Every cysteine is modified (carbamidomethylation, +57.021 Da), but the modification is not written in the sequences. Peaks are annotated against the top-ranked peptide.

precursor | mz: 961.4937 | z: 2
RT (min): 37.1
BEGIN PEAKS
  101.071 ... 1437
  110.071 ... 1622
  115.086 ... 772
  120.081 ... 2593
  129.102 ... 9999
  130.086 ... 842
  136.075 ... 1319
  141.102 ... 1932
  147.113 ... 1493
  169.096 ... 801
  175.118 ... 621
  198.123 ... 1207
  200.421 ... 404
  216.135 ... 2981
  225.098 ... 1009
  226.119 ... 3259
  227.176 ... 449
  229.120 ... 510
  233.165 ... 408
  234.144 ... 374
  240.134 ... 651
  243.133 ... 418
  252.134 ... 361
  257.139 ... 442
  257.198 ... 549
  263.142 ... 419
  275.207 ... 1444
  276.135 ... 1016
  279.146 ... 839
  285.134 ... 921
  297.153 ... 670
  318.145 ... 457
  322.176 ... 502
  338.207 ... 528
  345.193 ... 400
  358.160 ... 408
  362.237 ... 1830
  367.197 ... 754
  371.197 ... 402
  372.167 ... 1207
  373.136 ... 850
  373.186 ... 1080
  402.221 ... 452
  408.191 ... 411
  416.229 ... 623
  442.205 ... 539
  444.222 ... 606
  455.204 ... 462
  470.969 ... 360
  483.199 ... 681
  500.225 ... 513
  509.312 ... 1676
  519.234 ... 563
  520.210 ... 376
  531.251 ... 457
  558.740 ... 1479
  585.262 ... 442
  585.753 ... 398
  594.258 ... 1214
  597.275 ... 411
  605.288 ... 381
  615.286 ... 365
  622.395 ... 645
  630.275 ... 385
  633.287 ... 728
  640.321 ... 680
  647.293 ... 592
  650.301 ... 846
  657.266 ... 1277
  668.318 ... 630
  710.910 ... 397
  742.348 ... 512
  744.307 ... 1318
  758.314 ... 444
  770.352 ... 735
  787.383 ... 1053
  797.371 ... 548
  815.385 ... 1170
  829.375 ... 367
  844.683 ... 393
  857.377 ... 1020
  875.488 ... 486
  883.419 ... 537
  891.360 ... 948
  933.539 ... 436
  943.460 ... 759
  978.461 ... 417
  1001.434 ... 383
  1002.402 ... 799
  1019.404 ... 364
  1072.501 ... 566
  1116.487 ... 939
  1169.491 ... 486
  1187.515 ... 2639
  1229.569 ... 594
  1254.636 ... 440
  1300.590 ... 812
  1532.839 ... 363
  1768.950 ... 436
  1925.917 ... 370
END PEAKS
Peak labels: 147.11: y1+, 275.21: y2+, 362.24: y3+, 509.31: y4+, 622.40: y5+, 169.10: b2+, 297.15: b3+, 444.22: b4+, 531.25: b5+, 668.32: b6+, 815.39: b7+, 943.46: b8+, 1072.50: b9+, 1187.52: b10+, 594.26: b10++, 1300.59: b11+, 129.10: y1-H2O+, 130.09: y1-NH3+, 257.20: y2-H2O+, 279.15: b3-H2O+, 650.30: b6-H2O+, 797.37: b7-H2O+, 1169.49: b10-H2O+, 585.26: b10-H2O++, 585.75: b10-NH3++, 141.10: a2+, 416.23: a4+, 640.32: a6+, 787.38: a7+, 358.16: int(EDI), 372.17: int(FSH), 373.14: int(QED), 373.19: int(PQF), 500.23: int(QFSH), 519.23: int(FSHF), 597.28: int(PQFSH), 101.07: imm. Q, 110.07: imm. H, 120.08: imm. F
Ranked matches:
1) APQFSHFQEDIIFSKK (near certain, 99%)
Chemical formula: C90H132N22O25 | Precursor error: -0.3 ppm | Explained intensity: 53% | Bonds covered: 14 of 15

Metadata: Peptides were fragmented with HCD. Sample: chemically synthesised peptides.